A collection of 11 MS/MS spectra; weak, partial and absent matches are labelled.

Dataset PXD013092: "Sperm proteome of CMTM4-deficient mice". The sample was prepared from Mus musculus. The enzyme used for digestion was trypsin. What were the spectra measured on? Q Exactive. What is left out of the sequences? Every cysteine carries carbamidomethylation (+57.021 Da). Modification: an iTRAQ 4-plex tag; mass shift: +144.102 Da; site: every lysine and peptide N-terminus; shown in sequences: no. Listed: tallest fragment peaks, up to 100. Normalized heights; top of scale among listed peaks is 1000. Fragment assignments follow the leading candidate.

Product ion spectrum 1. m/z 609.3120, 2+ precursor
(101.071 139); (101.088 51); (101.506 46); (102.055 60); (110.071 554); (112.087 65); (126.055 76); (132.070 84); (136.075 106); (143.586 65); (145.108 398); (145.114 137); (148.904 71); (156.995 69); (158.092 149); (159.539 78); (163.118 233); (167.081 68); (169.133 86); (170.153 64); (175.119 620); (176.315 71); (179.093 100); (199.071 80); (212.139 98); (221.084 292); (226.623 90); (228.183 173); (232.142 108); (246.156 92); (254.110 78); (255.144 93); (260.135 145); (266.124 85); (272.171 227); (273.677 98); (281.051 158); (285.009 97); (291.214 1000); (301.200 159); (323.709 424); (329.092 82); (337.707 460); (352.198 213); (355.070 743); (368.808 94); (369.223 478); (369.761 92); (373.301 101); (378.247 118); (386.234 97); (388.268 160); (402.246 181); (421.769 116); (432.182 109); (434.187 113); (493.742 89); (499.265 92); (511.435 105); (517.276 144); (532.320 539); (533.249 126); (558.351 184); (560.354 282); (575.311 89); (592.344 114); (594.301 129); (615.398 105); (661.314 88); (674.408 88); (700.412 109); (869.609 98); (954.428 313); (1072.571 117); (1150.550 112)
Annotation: none
Call: unassigned
Observed mass: 1216.609 Da

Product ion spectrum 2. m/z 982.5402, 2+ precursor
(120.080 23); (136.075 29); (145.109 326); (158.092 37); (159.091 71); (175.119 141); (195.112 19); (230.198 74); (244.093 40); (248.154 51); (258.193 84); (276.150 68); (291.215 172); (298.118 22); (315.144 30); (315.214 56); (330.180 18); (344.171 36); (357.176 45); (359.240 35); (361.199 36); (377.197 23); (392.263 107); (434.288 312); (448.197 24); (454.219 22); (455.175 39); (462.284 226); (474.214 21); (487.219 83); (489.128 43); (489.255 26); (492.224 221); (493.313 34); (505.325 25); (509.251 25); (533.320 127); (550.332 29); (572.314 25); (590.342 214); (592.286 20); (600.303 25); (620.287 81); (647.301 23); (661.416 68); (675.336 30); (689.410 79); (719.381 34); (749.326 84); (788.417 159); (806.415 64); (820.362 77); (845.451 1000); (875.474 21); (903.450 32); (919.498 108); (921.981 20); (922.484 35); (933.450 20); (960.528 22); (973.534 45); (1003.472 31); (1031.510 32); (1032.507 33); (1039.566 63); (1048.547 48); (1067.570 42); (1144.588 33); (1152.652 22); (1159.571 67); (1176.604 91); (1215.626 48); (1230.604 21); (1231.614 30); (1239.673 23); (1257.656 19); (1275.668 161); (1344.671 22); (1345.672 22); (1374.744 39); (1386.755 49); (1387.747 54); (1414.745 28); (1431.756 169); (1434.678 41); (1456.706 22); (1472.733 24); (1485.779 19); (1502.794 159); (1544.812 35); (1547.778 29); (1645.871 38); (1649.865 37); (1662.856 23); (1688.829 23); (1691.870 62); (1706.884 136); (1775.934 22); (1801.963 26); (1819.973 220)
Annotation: none
Call: no confident match
Observed mass: 1963.066 Da

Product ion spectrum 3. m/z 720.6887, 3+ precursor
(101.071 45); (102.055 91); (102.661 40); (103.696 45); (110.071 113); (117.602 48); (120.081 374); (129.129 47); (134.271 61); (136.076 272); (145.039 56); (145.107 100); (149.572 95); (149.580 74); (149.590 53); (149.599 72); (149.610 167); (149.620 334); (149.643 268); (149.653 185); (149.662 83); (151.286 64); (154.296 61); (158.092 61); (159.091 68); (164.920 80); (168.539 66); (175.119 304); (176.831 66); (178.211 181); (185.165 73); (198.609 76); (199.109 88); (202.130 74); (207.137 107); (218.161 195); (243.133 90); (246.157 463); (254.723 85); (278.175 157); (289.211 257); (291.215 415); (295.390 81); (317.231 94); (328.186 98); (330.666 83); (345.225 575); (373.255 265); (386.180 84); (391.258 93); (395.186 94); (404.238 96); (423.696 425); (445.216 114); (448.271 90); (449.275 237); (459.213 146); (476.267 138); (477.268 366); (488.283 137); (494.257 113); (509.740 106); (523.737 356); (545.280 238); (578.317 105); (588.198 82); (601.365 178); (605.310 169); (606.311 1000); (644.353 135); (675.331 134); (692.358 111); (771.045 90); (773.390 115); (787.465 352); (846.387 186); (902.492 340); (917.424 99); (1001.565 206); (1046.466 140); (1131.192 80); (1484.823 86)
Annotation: none
Call: none found
Observed mass: 2159.044 Da

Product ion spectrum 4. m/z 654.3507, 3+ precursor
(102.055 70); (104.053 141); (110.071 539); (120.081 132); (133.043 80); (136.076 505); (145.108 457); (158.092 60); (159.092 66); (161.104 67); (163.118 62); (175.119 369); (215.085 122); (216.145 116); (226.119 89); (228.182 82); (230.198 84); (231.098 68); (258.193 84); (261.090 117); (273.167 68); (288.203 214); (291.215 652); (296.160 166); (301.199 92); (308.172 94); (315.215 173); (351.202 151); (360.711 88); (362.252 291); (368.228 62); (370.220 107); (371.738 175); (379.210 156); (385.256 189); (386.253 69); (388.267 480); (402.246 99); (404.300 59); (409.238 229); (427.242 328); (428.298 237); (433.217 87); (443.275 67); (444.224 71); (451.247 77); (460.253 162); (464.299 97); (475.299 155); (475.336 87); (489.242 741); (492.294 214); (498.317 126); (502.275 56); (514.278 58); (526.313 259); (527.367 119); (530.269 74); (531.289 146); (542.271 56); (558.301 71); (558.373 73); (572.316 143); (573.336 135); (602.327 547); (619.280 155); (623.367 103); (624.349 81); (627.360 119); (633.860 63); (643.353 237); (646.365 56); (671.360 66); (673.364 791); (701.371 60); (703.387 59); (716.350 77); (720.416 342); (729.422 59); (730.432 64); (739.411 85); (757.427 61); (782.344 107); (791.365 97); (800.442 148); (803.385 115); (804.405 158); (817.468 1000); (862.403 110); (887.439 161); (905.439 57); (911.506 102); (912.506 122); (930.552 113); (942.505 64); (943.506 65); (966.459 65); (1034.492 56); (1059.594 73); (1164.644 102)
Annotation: 291.215 y1, 388.267 y2, 475.299 y3, 739.411 y5, 216.145 b1, 315.215 b2, 428.298 b3, 527.367 b4, 729.422 b6, 942.505 b9-H2O, 136.076 immonium Y, 145.108 whole tag, 943.506 b9-H2O iso1
Call: AVIVSDSSGYVTYSPK
Posterior probability: 85%
Mass error: -4.8 ppm; Explained intensity: 19%; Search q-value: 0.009; Observed mass: 1960.030 Da

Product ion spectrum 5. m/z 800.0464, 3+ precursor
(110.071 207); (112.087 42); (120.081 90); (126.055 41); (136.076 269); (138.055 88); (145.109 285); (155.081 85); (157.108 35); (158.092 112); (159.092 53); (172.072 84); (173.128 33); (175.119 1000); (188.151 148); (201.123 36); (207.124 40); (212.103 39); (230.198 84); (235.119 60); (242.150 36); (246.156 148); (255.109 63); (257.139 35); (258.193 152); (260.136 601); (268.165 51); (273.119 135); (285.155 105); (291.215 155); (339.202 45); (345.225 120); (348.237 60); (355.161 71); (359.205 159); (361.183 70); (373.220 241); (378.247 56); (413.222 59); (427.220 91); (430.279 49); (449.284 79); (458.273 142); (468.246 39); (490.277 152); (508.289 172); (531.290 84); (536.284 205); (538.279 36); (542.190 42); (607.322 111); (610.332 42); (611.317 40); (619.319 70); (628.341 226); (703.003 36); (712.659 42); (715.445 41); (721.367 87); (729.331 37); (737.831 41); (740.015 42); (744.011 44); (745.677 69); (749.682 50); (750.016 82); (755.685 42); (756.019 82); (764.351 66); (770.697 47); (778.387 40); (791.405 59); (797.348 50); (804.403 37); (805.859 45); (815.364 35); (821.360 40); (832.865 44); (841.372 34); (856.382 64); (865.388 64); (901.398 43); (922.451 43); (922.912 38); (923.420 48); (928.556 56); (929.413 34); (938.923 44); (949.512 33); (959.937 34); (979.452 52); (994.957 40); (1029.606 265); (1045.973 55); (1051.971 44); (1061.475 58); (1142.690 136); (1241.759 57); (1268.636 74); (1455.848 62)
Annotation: none
Call: unassigned
Observed mass: 2397.117 Da

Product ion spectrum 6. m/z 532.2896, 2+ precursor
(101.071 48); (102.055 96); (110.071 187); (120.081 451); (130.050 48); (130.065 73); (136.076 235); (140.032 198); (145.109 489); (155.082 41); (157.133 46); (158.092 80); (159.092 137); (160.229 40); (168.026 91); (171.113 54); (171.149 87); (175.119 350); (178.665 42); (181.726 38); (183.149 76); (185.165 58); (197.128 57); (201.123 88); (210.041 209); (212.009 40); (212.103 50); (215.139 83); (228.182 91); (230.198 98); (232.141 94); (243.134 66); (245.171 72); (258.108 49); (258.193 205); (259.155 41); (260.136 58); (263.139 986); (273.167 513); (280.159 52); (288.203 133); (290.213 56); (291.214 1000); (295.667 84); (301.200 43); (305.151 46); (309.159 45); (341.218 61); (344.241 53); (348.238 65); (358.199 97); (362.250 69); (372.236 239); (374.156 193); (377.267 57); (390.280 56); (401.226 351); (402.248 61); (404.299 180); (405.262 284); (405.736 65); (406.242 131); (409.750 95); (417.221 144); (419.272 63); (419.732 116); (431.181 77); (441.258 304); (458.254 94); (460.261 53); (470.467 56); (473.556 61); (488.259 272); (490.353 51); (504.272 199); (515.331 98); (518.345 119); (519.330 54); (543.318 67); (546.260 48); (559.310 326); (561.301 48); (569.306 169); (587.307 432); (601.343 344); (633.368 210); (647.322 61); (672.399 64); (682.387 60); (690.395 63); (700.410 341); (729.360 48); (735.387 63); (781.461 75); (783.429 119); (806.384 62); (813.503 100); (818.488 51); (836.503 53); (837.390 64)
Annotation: none
Call: unknown
Observed mass: 1062.565 Da

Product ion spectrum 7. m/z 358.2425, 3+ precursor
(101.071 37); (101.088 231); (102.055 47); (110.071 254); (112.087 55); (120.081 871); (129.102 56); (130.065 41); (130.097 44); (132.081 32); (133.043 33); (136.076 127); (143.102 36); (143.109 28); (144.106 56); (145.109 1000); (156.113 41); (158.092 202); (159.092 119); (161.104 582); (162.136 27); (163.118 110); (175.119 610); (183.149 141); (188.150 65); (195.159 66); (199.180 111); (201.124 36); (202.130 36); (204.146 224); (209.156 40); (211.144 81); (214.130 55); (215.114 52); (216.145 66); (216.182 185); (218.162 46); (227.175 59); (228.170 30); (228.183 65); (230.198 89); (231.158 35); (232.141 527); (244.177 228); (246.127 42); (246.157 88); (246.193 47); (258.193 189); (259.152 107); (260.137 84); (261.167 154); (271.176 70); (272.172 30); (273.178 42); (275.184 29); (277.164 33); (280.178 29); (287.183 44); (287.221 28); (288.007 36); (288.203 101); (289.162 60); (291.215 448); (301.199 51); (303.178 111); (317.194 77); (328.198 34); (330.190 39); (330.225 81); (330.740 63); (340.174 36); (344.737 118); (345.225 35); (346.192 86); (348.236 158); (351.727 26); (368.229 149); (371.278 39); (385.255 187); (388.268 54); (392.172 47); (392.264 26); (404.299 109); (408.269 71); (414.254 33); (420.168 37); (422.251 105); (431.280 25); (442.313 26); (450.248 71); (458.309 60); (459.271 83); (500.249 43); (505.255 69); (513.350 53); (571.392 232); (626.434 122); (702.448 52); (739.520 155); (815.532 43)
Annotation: 291.215 y1, 388.268 y2, 702.448 y5, 351.727 y5++, 815.532 y6, 408.269 y6++, 258.193 b1, 371.278 b2, 458.309 b3, 230.198 a1, 112.087 immonium R-NH3, 145.109 whole tag
Call: LLSARPK
Posterior probability: 35%
Other contenders: TLKGPLR (5%)
Observed mass: 1071.706 Da

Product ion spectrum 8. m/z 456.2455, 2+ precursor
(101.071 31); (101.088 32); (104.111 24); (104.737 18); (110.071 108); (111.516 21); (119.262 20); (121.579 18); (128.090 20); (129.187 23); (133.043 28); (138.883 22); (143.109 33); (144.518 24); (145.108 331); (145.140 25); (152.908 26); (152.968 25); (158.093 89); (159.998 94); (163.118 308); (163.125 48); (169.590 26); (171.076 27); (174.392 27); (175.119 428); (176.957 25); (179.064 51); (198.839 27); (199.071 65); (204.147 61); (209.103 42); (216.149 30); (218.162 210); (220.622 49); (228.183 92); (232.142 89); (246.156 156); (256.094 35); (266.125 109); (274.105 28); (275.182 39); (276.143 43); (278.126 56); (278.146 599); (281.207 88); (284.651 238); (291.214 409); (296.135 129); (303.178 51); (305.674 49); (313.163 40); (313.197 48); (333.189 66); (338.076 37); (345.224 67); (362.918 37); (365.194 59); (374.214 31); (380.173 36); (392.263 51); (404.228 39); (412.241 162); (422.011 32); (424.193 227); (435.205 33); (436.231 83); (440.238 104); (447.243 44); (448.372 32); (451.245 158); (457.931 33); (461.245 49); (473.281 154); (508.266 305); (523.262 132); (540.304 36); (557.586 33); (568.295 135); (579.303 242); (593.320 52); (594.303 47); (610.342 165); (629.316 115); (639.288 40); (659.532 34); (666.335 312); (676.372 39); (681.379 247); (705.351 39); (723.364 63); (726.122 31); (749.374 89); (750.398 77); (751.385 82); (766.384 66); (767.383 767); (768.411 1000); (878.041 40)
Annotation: none
Call: not identified
Observed mass: 910.476 Da

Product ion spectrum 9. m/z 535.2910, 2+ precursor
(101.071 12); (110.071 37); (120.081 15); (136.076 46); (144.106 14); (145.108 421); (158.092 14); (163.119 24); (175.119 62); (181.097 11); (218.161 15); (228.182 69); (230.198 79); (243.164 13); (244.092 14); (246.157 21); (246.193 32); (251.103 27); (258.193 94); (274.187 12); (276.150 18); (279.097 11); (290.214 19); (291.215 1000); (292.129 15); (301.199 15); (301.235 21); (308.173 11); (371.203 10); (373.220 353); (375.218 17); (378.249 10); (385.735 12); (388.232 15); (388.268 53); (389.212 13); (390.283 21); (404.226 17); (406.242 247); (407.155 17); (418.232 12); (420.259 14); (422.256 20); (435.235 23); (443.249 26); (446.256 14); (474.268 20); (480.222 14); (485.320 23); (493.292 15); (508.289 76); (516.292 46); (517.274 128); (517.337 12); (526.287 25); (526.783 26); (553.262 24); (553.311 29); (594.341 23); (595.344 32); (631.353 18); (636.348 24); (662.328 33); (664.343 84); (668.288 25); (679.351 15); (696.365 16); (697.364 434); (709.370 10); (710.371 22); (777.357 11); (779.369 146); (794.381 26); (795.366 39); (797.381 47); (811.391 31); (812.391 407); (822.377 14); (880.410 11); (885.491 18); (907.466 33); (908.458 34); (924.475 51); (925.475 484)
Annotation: none
Call: unidentified
Observed mass: 1068.567 Da

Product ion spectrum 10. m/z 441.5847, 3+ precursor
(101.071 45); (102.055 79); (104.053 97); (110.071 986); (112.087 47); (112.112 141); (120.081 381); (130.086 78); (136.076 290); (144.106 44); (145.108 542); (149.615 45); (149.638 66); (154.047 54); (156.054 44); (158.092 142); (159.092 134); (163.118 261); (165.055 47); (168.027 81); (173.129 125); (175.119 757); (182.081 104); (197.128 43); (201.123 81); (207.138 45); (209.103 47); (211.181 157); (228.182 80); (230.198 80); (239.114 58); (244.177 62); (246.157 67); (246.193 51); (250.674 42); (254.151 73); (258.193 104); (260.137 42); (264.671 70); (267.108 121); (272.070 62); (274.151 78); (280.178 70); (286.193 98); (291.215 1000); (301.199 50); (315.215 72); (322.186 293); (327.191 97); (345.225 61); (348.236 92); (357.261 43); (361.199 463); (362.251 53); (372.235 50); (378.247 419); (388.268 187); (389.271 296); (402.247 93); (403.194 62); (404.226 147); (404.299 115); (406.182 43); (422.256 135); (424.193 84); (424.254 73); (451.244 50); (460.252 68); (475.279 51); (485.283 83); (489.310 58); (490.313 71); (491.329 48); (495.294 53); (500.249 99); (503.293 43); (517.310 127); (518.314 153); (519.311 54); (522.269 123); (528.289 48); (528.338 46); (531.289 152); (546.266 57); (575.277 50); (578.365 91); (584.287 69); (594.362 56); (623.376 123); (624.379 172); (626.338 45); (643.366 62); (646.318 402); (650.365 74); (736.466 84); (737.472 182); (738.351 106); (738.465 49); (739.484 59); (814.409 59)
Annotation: 291.215 y1, 378.247 y2, 491.329 y3, 578.365 y4, 315.215 b2, 402.247 b3, 531.289 b4, 646.318 b5, 814.409 b7-H2O, 503.293 a4, 102.055 immonium E, 145.108 whole tag
Call: GLSEDVSISK
Posterior probability: 98%
Mass error: -0.8 ppm; Explained intensity: 23%; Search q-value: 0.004; Observed mass: 1321.732 Da

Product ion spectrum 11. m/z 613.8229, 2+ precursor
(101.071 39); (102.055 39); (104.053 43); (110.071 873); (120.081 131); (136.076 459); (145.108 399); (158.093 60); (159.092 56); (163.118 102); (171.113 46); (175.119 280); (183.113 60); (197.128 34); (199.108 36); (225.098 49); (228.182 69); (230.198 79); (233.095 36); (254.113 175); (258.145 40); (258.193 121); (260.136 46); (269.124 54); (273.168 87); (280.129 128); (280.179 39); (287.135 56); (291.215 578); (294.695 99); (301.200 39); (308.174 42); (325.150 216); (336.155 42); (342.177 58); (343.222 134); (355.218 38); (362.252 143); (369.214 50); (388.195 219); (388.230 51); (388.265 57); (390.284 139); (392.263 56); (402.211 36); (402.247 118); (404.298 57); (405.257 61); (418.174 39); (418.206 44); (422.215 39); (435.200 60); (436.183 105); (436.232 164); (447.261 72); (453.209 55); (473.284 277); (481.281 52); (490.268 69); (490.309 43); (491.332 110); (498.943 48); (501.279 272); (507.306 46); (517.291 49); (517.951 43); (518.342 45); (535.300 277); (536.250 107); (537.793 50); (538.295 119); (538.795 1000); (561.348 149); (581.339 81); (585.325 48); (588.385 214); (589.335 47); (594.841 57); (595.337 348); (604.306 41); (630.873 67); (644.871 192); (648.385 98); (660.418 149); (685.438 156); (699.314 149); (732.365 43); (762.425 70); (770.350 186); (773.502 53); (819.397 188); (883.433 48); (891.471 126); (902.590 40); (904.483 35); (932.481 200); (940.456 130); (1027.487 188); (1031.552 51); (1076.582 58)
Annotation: none
Call: unknown
Observed mass: 1225.631 Da